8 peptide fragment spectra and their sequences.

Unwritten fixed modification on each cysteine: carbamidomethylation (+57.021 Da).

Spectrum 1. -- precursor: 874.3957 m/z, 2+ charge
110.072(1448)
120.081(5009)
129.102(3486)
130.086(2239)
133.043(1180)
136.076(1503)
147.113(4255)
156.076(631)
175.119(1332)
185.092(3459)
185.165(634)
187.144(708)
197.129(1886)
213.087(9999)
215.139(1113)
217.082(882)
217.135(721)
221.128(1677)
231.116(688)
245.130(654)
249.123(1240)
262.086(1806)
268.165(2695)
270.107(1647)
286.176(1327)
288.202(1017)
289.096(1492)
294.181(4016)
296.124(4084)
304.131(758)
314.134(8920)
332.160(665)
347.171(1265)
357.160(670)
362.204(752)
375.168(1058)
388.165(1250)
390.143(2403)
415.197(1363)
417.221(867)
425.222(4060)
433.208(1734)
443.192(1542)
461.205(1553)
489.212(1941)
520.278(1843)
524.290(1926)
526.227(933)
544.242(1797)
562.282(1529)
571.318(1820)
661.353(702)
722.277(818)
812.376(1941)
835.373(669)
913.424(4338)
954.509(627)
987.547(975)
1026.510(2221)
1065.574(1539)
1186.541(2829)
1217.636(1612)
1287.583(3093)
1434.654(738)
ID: PDTFTCITCQVMFK
Confidence: near certain
Also possible: none
Modifications: only the fixed ones
Formula: C76H118N18O23S3
Calculated mass: 1746.7779 Da
Precursor error: -0.6 ppm
Observed mass: 1746.777 Da
What each peak is: {"213.09": "b2", "314.13": "b3", "120.08": "immonium F", "913.42": "y7", "147.11": "y1", "296.12": "b3-H2O", "425.22": "y3", "294.18": "y2", "129.10": "y1-H2O", "185.09": "a2", "1287.58": "y10", "1186.54": "y9", "390.14": "internal TCQ", "130.09": "y1-NH3", "1026.51": "y8", "489.21": "internal TCQV", "812.38": "y6", "524.29": "y4", "197.13": "internal IT-H2O", "262.09": "internal TC", "544.24": "b5-H2O", "433.21": "a4", "221.13": "internal TF-CO", "461.21": "b4", "443.19": "b4-H2O", "289.10": "internal CQ", "388.17": "internal CQV", "249.12": "internal TF", "133.04": "immonium C(cam)", "215.14": "internal IT", "375.17": "internal TCI", "217.08": "internal DT", "722.28": "b6", "1434.65": "y11", "187.14": "internal IT-CO", "231.12": "internal VM", "357.16": "internal TCI-H2O", "835.37": "b7"}

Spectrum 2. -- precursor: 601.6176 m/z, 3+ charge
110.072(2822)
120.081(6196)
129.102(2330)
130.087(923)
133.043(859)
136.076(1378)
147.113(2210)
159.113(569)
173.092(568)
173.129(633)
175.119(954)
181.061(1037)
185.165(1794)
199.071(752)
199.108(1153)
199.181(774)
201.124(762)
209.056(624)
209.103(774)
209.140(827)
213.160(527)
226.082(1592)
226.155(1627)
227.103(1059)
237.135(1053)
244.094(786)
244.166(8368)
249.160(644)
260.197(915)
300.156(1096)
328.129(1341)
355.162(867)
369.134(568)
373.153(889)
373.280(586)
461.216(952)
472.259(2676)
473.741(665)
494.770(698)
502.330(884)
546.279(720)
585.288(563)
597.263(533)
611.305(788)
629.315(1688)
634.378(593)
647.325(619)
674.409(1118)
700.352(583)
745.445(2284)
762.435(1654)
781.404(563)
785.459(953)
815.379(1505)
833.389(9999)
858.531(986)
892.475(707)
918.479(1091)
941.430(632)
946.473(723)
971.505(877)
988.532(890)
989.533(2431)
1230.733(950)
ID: ENFCCAHVSLIPMPK
Confidence: very likely
Also possible: none
Modifications: only the fixed ones
Formula: C78H123N21O22S3
Calculated mass: 1801.8314 Da
Precursor error: -0.2 ppm
Observed mass: 1801.831 Da
What each peak is: {"244.17": "y2", "120.08": "immonium F", "110.07": "immonium H", "472.26": "y4", "129.10": "y1-H2O", "147.11": "y1", "226.16": "y2-H2O", "226.08": "b2-H2O", "785.46": "y7", "130.09": "y1-NH3", "373.15": "b3-H2O", "133.04": "immonium C(cam)", "244.09": "b2", "369.13": "internal CAH"}

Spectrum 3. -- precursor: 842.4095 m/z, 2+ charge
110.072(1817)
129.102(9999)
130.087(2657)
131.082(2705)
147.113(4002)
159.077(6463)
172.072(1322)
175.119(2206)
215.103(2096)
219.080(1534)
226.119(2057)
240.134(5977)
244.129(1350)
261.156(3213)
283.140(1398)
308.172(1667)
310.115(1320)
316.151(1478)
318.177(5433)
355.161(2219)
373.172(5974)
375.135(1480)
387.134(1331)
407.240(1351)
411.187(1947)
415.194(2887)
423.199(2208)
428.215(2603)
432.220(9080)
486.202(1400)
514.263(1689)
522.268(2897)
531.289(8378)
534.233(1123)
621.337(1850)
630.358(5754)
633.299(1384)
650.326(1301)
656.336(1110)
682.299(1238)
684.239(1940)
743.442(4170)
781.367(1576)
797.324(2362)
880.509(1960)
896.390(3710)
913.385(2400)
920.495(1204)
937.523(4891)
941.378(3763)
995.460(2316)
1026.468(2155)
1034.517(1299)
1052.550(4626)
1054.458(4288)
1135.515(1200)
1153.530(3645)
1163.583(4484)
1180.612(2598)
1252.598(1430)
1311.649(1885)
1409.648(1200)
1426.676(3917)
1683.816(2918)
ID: GTVDMQDGHLVVNGNK
Confidence: near certain
Also possible: none
Modifications: none
Formula: C69H114N22O25S
Calculated mass: 1682.8046 Da
Precursor error: -0.1 ppm
Observed mass: 1682.804 Da
What each peak is: {"129.10": "y1-H2O", "432.22": "y4", "531.29": "y5", "159.08": "b2", "240.13": "b3-H2O", "373.17": "b4", "630.36": "y6", "318.18": "y3", "937.52": "y9", "1052.55": "y10", "1163.58": "y11-NH3", "1054.46": "b10", "743.44": "y7", "147.11": "y1", "1426.68": "y13", "941.38": "b9", "1153.53": "b11", "261.16": "y2", "1683.82": "p", "415.19": "y4-NH3", "131.08": "a2", "130.09": "y1-NH3", "1180.61": "y11", "913.39": "a9", "355.16": "b4-H2O", "423.20": "internal DGHL", "1026.47": "a10", "215.10": "internal VD", "1311.65": "y12", "110.07": "immonium H", "514.26": "y5-NH3", "308.17": "internal GHL", "375.14": "internal DMQ", "316.15": "internal TVD", "1252.60": "b12", "486.20": "b5-H2O", "407.24": "internal GHLV", "244.13": "y2-NH3", "172.07": "internal NG", "310.12": "internal DGH", "920.50": "y9-NH3", "1135.52": "b11-H2O", "1409.65": "y13-NH3"}

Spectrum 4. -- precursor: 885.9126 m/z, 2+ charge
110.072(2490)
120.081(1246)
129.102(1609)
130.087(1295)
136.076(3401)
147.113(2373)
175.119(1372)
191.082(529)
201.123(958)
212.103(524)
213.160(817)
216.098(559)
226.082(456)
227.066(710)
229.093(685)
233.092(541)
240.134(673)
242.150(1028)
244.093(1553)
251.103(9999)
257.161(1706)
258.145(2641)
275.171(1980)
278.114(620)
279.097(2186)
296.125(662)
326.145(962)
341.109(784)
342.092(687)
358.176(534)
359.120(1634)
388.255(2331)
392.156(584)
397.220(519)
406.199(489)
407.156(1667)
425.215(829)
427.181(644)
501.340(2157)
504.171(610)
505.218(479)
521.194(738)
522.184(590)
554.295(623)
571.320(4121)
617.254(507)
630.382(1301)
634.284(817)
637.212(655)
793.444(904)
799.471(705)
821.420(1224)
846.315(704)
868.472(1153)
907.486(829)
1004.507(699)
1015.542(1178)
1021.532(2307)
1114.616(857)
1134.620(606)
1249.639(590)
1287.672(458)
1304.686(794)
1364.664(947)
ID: DYQDDINNYELLQK
Confidence: near certain
Also possible: none
Modifications: none
Formula: C77H115N19O29
Calculated mass: 1769.8108 Da
Precursor error: -0.1 ppm
Observed mass: 1769.811 Da
What each peak is: {"251.10": "a2", "136.08": "immonium Y", "258.15": "y2-NH3", "147.11": "y1", "388.26": "y3", "1021.53": "y8", "279.10": "b2", "501.34": "y4", "275.17": "y2", "257.16": "y2-H2O", "407.16": "b3", "359.12": "internal QDD", "129.10": "y1-H2O", "244.09": "internal QD", "630.38": "y5", "130.09": "y1-NH3", "242.15": "internal LQ", "1364.66": "y11", "793.44": "y6", "907.49": "y7", "1004.51": "y8-NH3", "229.09": "internal NN", "637.21": "b5", "278.11": "internal NY", "504.17": "b4-H2O", "1134.62": "y9", "522.18": "b4", "1249.64": "y10", "392.16": "internal NNY", "216.10": "internal QD-CO", "406.20": "internal YEL"}

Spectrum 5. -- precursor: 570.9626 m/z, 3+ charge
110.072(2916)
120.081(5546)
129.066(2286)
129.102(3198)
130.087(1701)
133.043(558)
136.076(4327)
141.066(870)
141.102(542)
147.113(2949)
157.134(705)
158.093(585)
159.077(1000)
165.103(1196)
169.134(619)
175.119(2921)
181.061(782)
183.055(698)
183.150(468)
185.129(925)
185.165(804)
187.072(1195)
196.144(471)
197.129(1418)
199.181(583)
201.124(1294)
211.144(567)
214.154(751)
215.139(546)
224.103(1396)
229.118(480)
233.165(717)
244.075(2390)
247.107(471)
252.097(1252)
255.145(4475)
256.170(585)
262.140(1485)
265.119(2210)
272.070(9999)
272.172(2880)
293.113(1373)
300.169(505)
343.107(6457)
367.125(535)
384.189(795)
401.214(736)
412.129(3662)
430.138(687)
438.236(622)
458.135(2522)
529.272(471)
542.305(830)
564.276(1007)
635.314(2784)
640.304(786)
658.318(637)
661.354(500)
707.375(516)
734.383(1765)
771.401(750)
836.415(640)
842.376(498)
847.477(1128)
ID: QIVDLNQELESHSAK
Confidence: very likely
Also possible: none
Modifications: none
Formula: C72H119N21O27
Calculated mass: 1709.8584 Da
Precursor error: +4.4 ppm
Observed mass: 1709.866 Da
What each peak is: {"129.10": "y1-H2O", "147.11": "y1", "110.07": "immonium H", "130.09": "y1-NH3", "201.12": "y2-NH3", "640.30": "y6-H2O", "214.15": "a2", "771.40": "y7", "658.32": "y6", "438.24": "b4-H2O", "529.27": "y5"}

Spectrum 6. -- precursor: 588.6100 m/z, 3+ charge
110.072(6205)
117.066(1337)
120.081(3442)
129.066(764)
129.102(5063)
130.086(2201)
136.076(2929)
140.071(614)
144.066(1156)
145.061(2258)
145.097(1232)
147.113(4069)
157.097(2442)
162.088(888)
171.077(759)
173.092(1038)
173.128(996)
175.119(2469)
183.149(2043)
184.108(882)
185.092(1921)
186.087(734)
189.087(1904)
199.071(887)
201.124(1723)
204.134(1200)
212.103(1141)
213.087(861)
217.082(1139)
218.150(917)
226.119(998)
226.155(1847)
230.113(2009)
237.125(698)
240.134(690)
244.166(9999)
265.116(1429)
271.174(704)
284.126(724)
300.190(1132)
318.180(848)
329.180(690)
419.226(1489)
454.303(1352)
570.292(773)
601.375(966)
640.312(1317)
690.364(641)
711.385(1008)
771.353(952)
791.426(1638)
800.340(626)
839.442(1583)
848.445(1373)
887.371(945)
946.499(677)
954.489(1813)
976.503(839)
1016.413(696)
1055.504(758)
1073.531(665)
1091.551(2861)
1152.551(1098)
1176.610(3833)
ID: SPQKEDSDEM(+15.99)FPIPK
Confidence: near certain
Also possible: none
Modifications: oxidation on M10
Formula: C76H118N18O28S
Calculated mass: 1762.8084 Da
Precursor error: -0.1 ppm
Observed mass: 1762.808 Da
What each peak is: {"244.17": "y2", "129.10": "y1-H2O", "147.11": "y1", "120.08": "immonium F", "157.10": "a2", "130.09": "y1-NH3", "185.09": "b2", "226.16": "y2-H2O", "454.30": "y4", "601.38": "y5", "887.37": "b8", "570.29": "b5", "1016.41": "b9", "800.34": "b14-H2O 2+"}

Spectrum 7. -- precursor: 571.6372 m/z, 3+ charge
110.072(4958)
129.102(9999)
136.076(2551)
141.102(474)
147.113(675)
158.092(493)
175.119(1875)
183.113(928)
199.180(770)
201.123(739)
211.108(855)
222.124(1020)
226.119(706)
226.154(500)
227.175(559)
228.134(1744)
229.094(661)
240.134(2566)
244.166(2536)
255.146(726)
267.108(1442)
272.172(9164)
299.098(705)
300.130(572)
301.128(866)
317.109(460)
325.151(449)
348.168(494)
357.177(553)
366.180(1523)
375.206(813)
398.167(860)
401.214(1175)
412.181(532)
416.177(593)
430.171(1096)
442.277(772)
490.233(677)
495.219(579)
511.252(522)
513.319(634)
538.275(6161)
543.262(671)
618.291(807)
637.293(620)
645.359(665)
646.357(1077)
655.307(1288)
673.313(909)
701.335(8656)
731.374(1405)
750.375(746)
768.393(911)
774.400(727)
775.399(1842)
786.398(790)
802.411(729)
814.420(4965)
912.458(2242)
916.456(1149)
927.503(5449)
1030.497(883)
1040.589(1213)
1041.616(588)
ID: EKGDGSVILIYHEPR
Confidence: near certain
Also possible: none
Modifications: none
Formula: C76H121N21O24
Calculated mass: 1711.8893 Da
Precursor error: +0.3 ppm
Observed mass: 1711.890 Da
What each peak is: {"272.17": "y2", "701.34": "y5", "538.28": "y4", "927.50": "y7", "814.42": "y6", "110.07": "immonium H", "240.13": "b2-H2O", "136.08": "immonium Y", "175.12": "y1", "267.11": "internal HE", "655.31": "b7-H2O", "1040.59": "y8", "401.21": "y3", "430.17": "internal YHE", "768.39": "b8-H2O", "673.31": "b7", "301.13": "internal YH", "786.40": "b8", "199.18": "internal IL-CO", "255.15": "y2-NH3", "227.18": "internal IL", "412.18": "b4-H2O", "158.09": "y1-NH3", "317.11": "internal GDGS"}

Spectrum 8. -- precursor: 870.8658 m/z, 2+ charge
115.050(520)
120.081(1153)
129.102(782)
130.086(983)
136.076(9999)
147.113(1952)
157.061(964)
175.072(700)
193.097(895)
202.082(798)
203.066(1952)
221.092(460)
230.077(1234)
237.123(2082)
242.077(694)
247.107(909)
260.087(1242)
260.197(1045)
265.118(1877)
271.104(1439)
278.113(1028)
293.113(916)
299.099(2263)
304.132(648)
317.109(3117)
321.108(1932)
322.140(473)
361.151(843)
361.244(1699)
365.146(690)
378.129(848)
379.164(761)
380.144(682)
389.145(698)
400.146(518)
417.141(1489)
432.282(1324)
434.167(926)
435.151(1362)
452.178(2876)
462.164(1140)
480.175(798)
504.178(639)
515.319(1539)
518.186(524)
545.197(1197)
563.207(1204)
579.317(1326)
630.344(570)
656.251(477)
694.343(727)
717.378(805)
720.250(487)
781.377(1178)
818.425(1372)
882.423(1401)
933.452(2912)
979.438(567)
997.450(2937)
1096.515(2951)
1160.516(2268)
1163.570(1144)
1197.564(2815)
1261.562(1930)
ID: SDGGYTYDTSDM(+15.99)ATIK
Confidence: near certain
Also possible: none
Modifications: oxidation on M12
Formula: C72H109N17O31S
Calculated mass: 1739.7196 Da
Precursor error: -1.5 ppm
Observed mass: 1739.717 Da
What each peak is: {"136.08": "immonium Y", "317.11": "b4", "1096.52": "y10-CH4SO", "997.45": "y9", "933.45": "y9-CH4SO", "452.18": "a5", "1197.56": "y11-CH4SO", "1160.52": "y10", "299.10": "b4-H2O", "237.12": "internal YT-CO", "147.11": "y1", "203.07": "b2", "1261.56": "y11", "265.12": "internal YT", "361.24": "y3", "515.32": "y5-CH4SO", "882.42": "y8", "818.43": "y8-CH4SO", "435.15": "internal DM(+15.99)AT", "579.32": "y5", "432.28": "y4", "260.09": "b3", "230.08": "internal DGG", "563.21": "b6-H2O", "781.38": "y7", "462.16": "b5-H2O", "260.20": "y2", "278.11": "internal GGY", "130.09": "y1-NH3", "247.11": "internal YT-H2O", "193.10": "internal GY-CO", "717.38": "y7-CH4SO", "480.18": "b5", "129.10": "y1-H2O", "379.16": "internal GGYT", "694.34": "y6", "175.07": "a2", "242.08": "b3-H2O", "380.14": "internal TYD", "630.34": "y6-CH4SO", "979.44": "y9-H2O", "115.05": "internal GG", "322.14": "internal GYT", "221.09": "internal GY"}

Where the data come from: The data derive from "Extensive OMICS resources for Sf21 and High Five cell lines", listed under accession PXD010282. The study covers Spodoptera frugiperda and Trichoplusia ni. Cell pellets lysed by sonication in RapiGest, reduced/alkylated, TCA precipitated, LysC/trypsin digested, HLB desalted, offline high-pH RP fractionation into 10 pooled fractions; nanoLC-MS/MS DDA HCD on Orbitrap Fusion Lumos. Digest: trypsin. Peaks come from MaxQuant's processed lists, in which most multiply charged fragments are given as 1+.